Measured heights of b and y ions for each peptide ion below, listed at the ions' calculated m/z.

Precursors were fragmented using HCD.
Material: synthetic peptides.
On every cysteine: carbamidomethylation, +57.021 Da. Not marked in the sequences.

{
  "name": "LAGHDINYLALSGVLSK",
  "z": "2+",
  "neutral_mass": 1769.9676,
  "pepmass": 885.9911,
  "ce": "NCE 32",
  "moz": [147.113,185.128,234.145,242.150,347.229,379.209,442.717,446.297,494.236,499.259,503.319,534.777,590.351,591.319,607.320,634.835,663.346,703.435,712.880,721.363,765.420,774.472,793.930,829.449,884.426,887.556,997.510,1050.619,1068.547,1164.662,1181.631,1268.663,1277.746,1325.685,1392.773,1424.753,1529.832,1537.837,1586.854,1624.869],
  "I": [2240,756,7978,309,7255,3498,877,1178,9999,1611,3669,3523,6357,1701,4685,379,486,3496,282,2632,3110,4914,2746,1614,5053,3581,3930,2583,5668,5102,1759,709,2507,1434,3564,1662,200,644,254,129],
  "assignment": ["y1","b2","y2","b3","y3","b4","b8(2+)","y4","b5","b9(2+)","y5","b10(2+)","y6","b11(2+)","b6","b12(2+)","b13(2+)","y7","b14(2+)","b7","y14(2+)","y8","y15(2+)","y16(2+)","b8","y9","b9","y10","b10","y11","b11","b12","y12","b13","y13","b14","y14","b15","y15","b16"]
}

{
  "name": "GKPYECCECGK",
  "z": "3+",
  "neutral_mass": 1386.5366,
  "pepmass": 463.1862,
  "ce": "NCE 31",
  "moz": [147.113,186.124,204.134,288.145,327.123,364.165,368.160,407.138,446.240,493.208,553.191,575.282,592.712,601.717,653.238,665.765,735.313,813.269,942.311,1105.375],
  "I": [1041,8759,3303,630,1000,6664,249,2365,1477,6689,139,2107,1905,6313,9999,172,511,5263,3525,2223],
  "assignment": ["y1","b2","y2","b5(2+)","y5(2+)","y3","b6(2+)","y6(2+)","b4","y4","y8(2+)","b5","b9(2+)","y9(2+)","y5","y10(2+)","b6","y6","y7","y8"]
}

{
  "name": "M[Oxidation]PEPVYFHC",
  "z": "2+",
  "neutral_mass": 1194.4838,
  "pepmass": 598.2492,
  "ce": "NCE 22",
  "moz": [179.048,245.095,316.107,374.138,463.176,476.205,509.229,626.239,822.360,951.403,1048.456],
  "I": [1128,3401,1097,4487,1134,1052,2436,1783,9999,2328,1324],
  "assignment": ["y1","b2","y2","b3","y3","y7(2+)","b8(2+)","y4","y6","y7","y8"]
}

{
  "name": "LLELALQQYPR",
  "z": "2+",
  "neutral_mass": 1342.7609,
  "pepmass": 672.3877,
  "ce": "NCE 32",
  "moz": [175.119,227.175,272.172,346.180,356.218,402.722,435.235,438.240,469.302,494.782,540.339,559.304,563.294,615.846,653.423,691.352,781.482,804.436,875.473,909.540,988.557,1072.604,1117.600,1230.684],
  "I": [978,9999,4951,158,6899,310,2632,99,825,153,1186,67,3152,22,215,5424,87,6669,8070,50,4731,29,5644,405],
  "assignment": ["y1","b2","y2","y5(2+)","b3","y6(2+)","y3","y7(2+)","b4","y8(2+)","b5","y9(2+)","y4","y10(2+)","b6","y5","b7","y6","y7","b8","y8","b9","y9","y10"]
}

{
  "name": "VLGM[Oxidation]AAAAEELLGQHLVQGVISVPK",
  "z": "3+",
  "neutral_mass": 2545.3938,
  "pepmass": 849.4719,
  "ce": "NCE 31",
  "moz": [147.113,213.160,244.166,270.181,343.234,430.266,488.254,543.350,559.291,588.859,630.328,681.399,699.440,701.365,737.941,794.483,827.499,859.004,923.525,926.567,959.044,994.562,1030.081,1039.651,1361.790],
  "I": [1141,453,9999,366,983,1682,951,721,994,594,739,1032,815,846,543,637,1003,937,1288,976,1764,2226,2158,759,898],
  "assignment": ["y1","b2","y2","b3","y3","y4","b5","y5","b6","y11(2+)","b7","y13(2+)","y7","b8","y14(2+)","y15(2+)","y8","y16(2+)","y17(2+)","y9","y18(2+)","y19(2+)","y20(2+)","y10","y13"]
}

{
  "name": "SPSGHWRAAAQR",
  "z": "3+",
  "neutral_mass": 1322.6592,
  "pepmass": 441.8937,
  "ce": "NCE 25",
  "moz": [175.119,185.092,272.124,329.146,336.699,374.215,404.696,429.738,445.252,466.204,475.733,498.268,516.289,526.779,570.294,575.281,618.821],
  "I": [178,1110,203,49,217,51,261,1005,51,95,67,873,166,2700,9999,446,1412],
  "assignment": ["y1","b2","b3","b4","y6(2+)","y3","b7(2+)","y7(2+)","y4","b5","b9(2+)","y8(2+)","y5","y9(2+)","y10(2+)","b11(2+)","y11(2+)"]
}

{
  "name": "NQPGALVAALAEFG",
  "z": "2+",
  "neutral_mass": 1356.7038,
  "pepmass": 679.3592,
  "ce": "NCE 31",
  "moz": [223.108,243.109,352.150,536.271,581.304,680.373,751.410,777.414,822.447,935.531,1006.568,1135.611],
  "I": [9999,4493,383,474,573,1801,1876,460,5772,1930,1302,1282],
  "assignment": ["y2","b2","y3","y5","b6","b7","b8","y8","b9","b10","b11","b12"]
}

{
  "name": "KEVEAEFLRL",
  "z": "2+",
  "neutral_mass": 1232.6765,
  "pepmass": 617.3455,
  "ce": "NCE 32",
  "moz": [132.102,258.145,288.203,339.203,357.213,401.287,548.355,551.798,557.293,677.398,686.336,748.435,833.404,877.478,946.488,976.546,1105.589],
  "I": [223,1312,449,944,1097,405,1567,649,525,1683,273,4841,190,6274,180,9999,6620],
  "assignment": ["y1","b2","y2","y5(2+)","b3","y3","y4","b9(2+)","b5","y5","b6","y6","b7","y7","b8","y8","y9"]
}

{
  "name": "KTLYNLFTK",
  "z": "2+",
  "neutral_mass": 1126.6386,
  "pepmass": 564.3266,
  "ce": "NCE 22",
  "moz": [147.113,230.150,248.160,343.234,395.229,440.750,449.755,491.274,500.279,506.297,508.313,620.340,622.356,733.424,785.419,880.493,898.503,981.540,999.551],
  "I": [1662,1961,1854,665,830,72,101,415,228,331,299,142,887,463,1899,968,3939,2002,9999],
  "assignment": ["y1","b2","y2","b3","y3","b7(2+)","y7(2+)","b8(2+)","y8(2+)","b4","y4","b5","y5","b6","y6","b7","y7","b8","y8"]
}

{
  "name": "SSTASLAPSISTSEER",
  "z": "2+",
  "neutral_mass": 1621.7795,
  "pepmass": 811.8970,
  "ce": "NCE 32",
  "moz": [175.071,175.119,276.119,304.162,347.156,434.188,503.246,520.236,538.765,547.272,618.309,621.284,708.316,821.400,908.432,1005.485,1076.522,1189.606,1190.590,1276.638],
  "I": [105,296,140,274,222,218,285,130,62,220,164,146,710,203,372,9999,3383,906,309,1139],
  "assignment": ["b2","y1","b3","y2","b4","b5","y9(2+)","y4","y10(2+)","b6","b7","y5","y6","y7","y8","y9","y10","y11","b13","y12"]
}